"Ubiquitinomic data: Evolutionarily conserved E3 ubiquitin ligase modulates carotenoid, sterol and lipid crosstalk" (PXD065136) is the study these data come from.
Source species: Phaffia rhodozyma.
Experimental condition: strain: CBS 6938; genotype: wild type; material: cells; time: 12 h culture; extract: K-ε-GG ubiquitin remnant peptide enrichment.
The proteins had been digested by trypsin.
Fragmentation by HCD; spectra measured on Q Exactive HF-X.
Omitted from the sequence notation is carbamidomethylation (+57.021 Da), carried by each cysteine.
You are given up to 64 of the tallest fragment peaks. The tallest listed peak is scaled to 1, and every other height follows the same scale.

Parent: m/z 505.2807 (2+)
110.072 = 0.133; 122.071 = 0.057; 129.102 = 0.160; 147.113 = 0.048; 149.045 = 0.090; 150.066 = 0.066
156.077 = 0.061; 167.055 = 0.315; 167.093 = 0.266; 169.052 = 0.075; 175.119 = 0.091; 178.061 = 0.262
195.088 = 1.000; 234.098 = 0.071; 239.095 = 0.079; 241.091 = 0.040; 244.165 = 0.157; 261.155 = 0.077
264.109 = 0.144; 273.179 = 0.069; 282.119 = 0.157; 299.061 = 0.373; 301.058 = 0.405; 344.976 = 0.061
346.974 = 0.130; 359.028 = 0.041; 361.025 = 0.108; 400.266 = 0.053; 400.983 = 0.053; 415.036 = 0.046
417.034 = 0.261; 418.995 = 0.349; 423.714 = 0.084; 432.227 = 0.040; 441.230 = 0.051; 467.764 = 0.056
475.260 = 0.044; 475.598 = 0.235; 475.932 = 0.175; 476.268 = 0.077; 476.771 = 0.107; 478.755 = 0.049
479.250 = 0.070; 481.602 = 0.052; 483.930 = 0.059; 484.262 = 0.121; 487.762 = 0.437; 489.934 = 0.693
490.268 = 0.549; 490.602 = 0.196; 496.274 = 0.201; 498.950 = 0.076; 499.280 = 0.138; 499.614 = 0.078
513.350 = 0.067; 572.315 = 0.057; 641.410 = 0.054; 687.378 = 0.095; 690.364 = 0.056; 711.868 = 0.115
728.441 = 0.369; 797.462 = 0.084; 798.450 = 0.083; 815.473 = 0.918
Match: GHSSQLRPK, 99%
Formula: C42H72N16O13 | Precursor mass error: +0.4 ppm | Backbone bonds with an ion: 8 of 8 | Protein: Ubiquitin (UBI, X5DCD1) | Protein positions: 116-124 | Organism: Phaffia rhodozyma | Measured neutral mass: 1008.547 Da | Cleavage: one end was not made by the enzyme
Annotated peaks: imm H at 110.072 | y1-18 at 129.102 | y1 at 147.113 | a2 at 167.093 | b2 at 195.088 | y2 at 244.165 | b3-18 at 264.109 | b3 at 282.119 | y3 at 400.266 | b8-17(2+) at 423.714 | b8(2+) at 432.227 | y8-18(2+) at 467.764 | y8(2+) at 476.771 | p-18(2+) at 496.274 | y4 at 513.350 | y5 at 641.410 | y6 at 728.441 | y7-18 at 797.462 | y7-17 at 798.450 | y7 at 815.473